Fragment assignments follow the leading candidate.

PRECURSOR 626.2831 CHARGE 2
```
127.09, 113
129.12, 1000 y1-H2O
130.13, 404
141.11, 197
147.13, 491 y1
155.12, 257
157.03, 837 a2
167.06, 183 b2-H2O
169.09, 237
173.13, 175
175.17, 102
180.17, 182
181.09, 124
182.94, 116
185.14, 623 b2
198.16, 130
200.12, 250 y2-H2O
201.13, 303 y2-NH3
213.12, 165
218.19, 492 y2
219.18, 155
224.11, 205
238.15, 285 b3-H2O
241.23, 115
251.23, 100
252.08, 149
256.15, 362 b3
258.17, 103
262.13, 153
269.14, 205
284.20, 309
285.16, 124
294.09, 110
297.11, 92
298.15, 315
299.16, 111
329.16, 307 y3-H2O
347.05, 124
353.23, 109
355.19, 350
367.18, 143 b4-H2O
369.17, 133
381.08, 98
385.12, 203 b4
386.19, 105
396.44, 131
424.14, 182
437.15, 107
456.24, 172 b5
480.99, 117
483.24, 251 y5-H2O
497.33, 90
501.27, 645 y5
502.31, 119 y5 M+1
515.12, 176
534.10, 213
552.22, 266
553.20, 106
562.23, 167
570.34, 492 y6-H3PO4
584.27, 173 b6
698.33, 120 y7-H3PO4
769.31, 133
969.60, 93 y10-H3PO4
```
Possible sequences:
1) SPAEAKS[+79.9663]PGEAK, probability 99%
Mods: phosphorylation on S7
Error: -2.2 ppm
Backbone bonds with an ion: 8 of 11
Order taken from the database: S1-P2, P8-E10

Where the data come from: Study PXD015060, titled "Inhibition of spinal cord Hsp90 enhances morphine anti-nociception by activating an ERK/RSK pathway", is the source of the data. The sample derives from Mus musculus. Acquired on Orbitrap Fusion Lumos. The fragment scans are low resolution (about ±0.5 m/z).